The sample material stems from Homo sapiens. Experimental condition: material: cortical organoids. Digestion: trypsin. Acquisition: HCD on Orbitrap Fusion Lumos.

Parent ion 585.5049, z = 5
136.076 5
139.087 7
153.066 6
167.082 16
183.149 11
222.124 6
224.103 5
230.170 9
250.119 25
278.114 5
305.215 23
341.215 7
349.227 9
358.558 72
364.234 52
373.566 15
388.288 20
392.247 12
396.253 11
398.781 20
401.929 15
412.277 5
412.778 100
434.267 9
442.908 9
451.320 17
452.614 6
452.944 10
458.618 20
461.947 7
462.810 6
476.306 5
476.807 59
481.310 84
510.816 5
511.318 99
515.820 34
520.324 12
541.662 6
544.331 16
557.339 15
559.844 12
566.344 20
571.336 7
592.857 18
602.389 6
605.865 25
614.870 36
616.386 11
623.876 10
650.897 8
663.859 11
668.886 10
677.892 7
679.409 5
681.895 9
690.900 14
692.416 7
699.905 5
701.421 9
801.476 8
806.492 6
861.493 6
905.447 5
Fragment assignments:
- y1+ +K[+304.2071], 451.32
- y6++, 481.31
- y9++ +PTS[+79.9663], 663.86
- y9+++, 442.91
- b1+ +[+304.2071]-S, 392.25
- b2++ +K[+304.2071], 412.78
- b3++ +Q, 476.81
- y7-H3PO4++, 515.82
- y8-H3PO4++, 566.34
- y9-H3PO4++, 614.87
- b4-H3PO4++, 511.32
- b5-H3PO4++, 559.84
- b6-H3PO4++, 616.39
- cleaved tag, 305.22
Best candidate: [+304.2071]-SK[+304.2071]QS[+79.9663]PIST[+79.9663]PTS[+79.9663]PGSLRK[+304.2071]
P(correct): 80%
Runners-up: [+304.2071]-SK[+304.2071]QS[+79.9663]PIS[+79.9663]TPTS[+79.9663]PGSLRK[+304.2071] (15%)
Same sequence; the site is what is uncertain.
From protein: Neuronal migration protein doublecortin (DCX, O43602)
Protein positions: 329-345
Protein's organism: Homo sapiens
Precursor neutral mass: 2922.488 Da